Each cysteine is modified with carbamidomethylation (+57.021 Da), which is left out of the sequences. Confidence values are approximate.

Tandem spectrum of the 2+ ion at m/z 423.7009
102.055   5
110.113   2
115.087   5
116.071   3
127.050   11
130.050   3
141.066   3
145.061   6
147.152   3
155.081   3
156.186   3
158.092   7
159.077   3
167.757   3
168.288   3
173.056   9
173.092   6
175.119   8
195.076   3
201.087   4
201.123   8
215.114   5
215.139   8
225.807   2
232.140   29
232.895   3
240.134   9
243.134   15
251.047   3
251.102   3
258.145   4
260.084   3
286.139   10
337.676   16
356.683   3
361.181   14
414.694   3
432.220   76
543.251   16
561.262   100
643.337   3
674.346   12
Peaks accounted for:
- 175.119: y1 +R
- 232.140: y2 +G
- 361.181: y3 +E
- 432.220: y4 +A
- 561.262: y5 +E
- 674.346: y6 +I
- 337.676: y6^2
- 173.056: b2 +GD
- 286.139: b3 +I
- 158.092: y1-NH3
- 215.114: y2-NH3
- 543.251: y5-H2O
- 145.061: a2
- 258.145: a3
- 414.694: p-H2O^2
- 173.092: internal EA-CO
- 201.087: internal EA
- 215.139: internal IE-CO
- 243.134: internal IE
- 102.055: immonium E
Sequence: GDIEAEGR
Estimated confidence: 0.99
Also possible: n/a
PTMs: none
Mass error: -0.8 ppm
Explained intensity: 81%
Cleavages seen: 6 of 7
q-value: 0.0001
Taxon: Brugia malayi
Observed mass: 845.387 Da
Order not shown by the fragments: G1-D2

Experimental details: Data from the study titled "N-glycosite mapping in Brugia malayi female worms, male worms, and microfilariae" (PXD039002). Source organism: Brugia malayi. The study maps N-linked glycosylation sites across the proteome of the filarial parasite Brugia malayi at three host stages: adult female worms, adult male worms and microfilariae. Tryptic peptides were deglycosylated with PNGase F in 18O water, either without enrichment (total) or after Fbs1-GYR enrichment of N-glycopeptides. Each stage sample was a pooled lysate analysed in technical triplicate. Sample conditions: material: whole worms; time: adult male; treatment: PNGase F deglycosylation in 18O water; extract: total tryptic peptides (no enrichment). The protease here was trypsin. Mass spectrometer: Q Exactive.